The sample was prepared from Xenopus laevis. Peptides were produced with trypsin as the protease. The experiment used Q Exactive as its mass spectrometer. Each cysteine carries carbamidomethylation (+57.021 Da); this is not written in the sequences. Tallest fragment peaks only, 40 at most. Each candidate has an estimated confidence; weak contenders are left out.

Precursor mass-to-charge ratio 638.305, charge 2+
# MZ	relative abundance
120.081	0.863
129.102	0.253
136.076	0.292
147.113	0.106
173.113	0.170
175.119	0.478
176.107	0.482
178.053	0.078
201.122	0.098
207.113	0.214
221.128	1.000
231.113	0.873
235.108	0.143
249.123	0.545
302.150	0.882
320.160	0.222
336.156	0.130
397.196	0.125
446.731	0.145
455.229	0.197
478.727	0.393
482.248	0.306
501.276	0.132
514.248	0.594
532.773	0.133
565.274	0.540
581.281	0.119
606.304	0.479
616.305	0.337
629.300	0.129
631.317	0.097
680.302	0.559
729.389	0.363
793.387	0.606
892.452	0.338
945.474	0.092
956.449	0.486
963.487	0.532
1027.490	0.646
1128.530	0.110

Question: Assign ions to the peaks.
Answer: 120.081 -> imm(F), 136.076 -> imm(Y), 175.119 -> y1, 207.113 -> int. AY-28, 221.128 -> a2, 231.113 -> b2-18, 235.108 -> int. AY, 249.123 -> b2, 302.150 -> b3-18, 320.160 -> b3, 336.156 -> int. TAY, 397.196 -> y6^2, 446.731 -> y7-64^2, 478.727 -> y7^2, 482.248 -> y8-64^2, 501.276 -> y4-64, 514.248 -> y8^2, 565.274 -> y4, 606.304 -> precursor-64^2, 616.305 -> y5-64, 629.300 -> precursor-18^2, 680.302 -> y5, 729.389 -> y6-64, 793.387 -> y6, 892.452 -> y7-64, 956.449 -> y7, 963.487 -> y8-64, 1027.490 -> y8, 1128.530 -> y9

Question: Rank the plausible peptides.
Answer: FTAYLDM[Oxidation]KDR [0.99]

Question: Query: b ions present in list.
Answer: b2 and b3.